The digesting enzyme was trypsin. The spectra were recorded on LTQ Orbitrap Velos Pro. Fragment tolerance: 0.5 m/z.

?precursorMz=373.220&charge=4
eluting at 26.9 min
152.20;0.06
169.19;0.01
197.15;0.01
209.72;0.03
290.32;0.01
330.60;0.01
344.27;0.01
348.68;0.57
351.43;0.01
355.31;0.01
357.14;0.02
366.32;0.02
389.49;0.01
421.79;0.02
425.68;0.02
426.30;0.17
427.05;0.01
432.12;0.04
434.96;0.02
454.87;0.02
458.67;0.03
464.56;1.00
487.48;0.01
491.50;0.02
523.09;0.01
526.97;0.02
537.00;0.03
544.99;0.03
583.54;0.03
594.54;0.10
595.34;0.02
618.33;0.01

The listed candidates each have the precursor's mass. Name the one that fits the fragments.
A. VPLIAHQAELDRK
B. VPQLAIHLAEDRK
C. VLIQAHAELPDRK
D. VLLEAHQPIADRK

Pick B, VPQLAIHLAEDRK. b and y ions matched: 9 for A, 16 for B, 7 for C and 7 for D.

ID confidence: near certain
Fragment ions: y2++ (152.20), y3++ (209.72), y11+++ (432.12), y7++ (434.96), y12+++ (464.56), y9++ (526.97), b10++ (537.00), y10++ (583.54), b11++ (594.54)